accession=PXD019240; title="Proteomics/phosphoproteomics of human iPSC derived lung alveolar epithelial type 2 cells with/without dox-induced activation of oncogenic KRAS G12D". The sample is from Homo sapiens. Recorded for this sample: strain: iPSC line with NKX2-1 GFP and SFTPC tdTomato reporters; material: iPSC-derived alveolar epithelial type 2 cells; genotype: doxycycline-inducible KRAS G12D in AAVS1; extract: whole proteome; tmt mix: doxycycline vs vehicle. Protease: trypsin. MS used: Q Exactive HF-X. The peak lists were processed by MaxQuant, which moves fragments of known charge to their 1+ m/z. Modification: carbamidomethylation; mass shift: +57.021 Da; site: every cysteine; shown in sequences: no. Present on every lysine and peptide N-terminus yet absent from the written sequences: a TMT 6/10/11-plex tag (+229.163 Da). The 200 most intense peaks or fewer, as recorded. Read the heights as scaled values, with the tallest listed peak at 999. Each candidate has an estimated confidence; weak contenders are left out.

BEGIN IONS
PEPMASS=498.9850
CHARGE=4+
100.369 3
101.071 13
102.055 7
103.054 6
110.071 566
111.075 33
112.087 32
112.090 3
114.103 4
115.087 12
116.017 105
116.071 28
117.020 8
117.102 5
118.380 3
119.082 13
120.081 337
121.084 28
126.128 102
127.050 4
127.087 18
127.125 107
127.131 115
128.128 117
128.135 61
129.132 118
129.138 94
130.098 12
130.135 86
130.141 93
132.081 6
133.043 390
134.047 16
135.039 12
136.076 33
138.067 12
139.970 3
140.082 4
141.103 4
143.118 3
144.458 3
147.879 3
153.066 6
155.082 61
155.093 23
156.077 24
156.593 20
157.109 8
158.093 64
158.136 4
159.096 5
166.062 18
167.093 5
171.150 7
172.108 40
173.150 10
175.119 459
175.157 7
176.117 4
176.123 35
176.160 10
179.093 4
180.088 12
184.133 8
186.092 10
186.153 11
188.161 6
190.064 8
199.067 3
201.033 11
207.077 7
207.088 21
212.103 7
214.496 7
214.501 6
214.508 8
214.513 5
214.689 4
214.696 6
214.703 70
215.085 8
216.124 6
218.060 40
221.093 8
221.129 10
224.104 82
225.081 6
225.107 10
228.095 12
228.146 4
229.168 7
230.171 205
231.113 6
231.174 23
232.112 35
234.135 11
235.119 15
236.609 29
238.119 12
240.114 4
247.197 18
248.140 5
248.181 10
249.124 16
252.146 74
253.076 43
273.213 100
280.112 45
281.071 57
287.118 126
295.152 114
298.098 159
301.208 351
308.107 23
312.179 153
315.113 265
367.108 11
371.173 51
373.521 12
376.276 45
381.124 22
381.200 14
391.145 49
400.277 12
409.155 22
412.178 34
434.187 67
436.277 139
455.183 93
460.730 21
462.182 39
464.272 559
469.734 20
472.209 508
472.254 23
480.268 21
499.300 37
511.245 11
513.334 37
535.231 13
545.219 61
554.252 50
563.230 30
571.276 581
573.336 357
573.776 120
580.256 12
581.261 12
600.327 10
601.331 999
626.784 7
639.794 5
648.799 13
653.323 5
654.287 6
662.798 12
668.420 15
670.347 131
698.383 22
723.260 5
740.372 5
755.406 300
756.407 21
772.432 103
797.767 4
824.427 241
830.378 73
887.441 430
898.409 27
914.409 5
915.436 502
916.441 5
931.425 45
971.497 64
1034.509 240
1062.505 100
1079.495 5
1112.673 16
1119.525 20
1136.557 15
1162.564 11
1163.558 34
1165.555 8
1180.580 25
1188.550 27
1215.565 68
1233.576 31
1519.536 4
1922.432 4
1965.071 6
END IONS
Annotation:
m/z 175.119: y1
m/z 312.179: y2
m/z 156.593: y2++
m/z 472.209: y3
m/z 236.609: y3++
m/z 571.276: y4
m/z 670.347: y5
m/z 830.378: y6
m/z 931.425: y7
m/z 301.208: b1
m/z 464.272: b2
m/z 601.331: b3
m/z 698.383: b4
m/z 755.406: b5
m/z 915.436: b6
m/z 1062.505: b7
m/z 1163.558: b8
m/z 157.109: y1-H2O
m/z 158.093: y1-NH3
m/z 295.152: y2-NH3
m/z 455.183: y3-NH3
m/z 228.095: y3-NH3++
m/z 554.252: y4-NH3
m/z 653.323: y5-NH3
m/z 273.213: a1
m/z 436.277: a2
m/z 573.336: a3
m/z 887.441: a6
m/z 1034.509: a7
m/z 127.087: internal PG-CO
m/z 155.082: internal PG
m/z 190.064: internal GC-CO
m/z 218.060: internal GC
m/z 221.129: internal FT-CO
m/z 231.113: internal FT-H2O
m/z 235.119: internal HP
m/z 249.124: internal FT
m/z 280.112: internal CF-CO
m/z 298.098: internal CH
m/z 308.107: internal CF
m/z 315.113: internal PGC
m/z 391.145: internal CFT-H2O
m/z 409.155: internal CFT
m/z 462.182: internal PGCF
m/z 563.230: internal PGCFT
m/z 723.260: internal PGCFTC
m/z 110.071: immonium H
m/z 112.087: immonium R-NH3
m/z 120.081: immonium F
m/z 133.043: immonium C(cam)
m/z 136.076: immonium Y
m/z 230.171: cleaved tag
m/z 126.128: tag reporter
m/z 127.125: tag reporter
m/z 127.131: tag reporter
m/z 128.128: tag reporter
m/z 128.135: tag reporter
m/z 129.132: tag reporter
m/z 129.138: tag reporter
m/z 130.135: tag reporter
m/z 130.141: tag reporter
m/z 111.075: immonium H isotope
m/z 121.084: immonium F isotope
m/z 134.047: immonium C(cam) isotope
m/z 159.096: y1-NH3 isotope
m/z 176.123: y1 isotope
m/z 231.174: cleaved tag isotope
m/z 756.407: b5 isotope
m/z 916.441: b6 isotope
Call: AYHPGCFTCVVCHR, 99%
PTMs: only the fixed ones | Chemical formula: C83[13C]4H130N25[15N]O22S3 | Theoretical neutral mass: 1991.9120 Da | Share of listed intensity explained: 79% | Bond coverage: 13 of 13 | Protein match: Thyroid receptor-interacting protein 6 (TRIP6, Q15654) | Protein positions: 357-370 | Order not fixed by the main ion series: none